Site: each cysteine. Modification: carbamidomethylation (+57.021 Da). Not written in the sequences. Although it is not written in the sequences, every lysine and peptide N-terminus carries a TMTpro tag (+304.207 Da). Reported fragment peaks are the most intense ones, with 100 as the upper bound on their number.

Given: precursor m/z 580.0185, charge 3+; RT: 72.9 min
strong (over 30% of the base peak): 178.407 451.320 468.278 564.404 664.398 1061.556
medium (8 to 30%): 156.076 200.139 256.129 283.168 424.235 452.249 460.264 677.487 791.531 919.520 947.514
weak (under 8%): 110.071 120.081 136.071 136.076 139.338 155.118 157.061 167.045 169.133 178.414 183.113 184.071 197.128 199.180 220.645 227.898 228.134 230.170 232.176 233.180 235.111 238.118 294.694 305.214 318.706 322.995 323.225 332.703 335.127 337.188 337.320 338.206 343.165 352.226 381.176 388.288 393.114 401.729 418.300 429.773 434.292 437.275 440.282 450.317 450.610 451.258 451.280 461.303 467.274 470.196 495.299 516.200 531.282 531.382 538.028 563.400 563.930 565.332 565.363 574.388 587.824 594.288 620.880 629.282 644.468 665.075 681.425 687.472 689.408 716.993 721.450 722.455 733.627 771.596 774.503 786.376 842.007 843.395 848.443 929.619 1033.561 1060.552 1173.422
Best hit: YPVN(-nh3)SVNILK
Est. probability: 70%
Other possibilities: other (30%)
Ion assignments: 468.278 = b_1 | 564.404 = y_2 | 451.320 = y_1 | 1061.556 = b_7 | 664.398 = b_3 | 947.514 = b_6 | 200.139 = int(NI-CO) | 919.520 = a_6 | 791.531 = y_4 | 677.487 = y_3 | 305.214 = intact tag | 440.282 = a_1 | 228.134 = int(NI) | 594.288 = int(PVN(-nh3)SVN) | 381.176 = int(PVN(-nh3)S) | 1033.561 = a_7 | 197.128 = int(PV) | 169.133 = int(PV-CO) | 565.332 = b_2 | 434.292 = y_1-NH3 | 848.443 = b_5 | 774.503 = y_4-NH3 | 136.076 = imm. Y

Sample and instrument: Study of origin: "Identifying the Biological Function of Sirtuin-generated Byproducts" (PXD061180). Species: Homo sapiens. Sample conditions: strain: HCT116; material: cell lysate; extract: soluble fraction after 48-58 °C heat gradient; multiplexed treatments: water control, O-acetyl-ADP-ribose, ADP-ribose, nicotinamide, NAD, AMP (1 mM each). Digestion enzyme: trypsin. These are HCD spectra acquired on Orbitrap Fusion Lumos.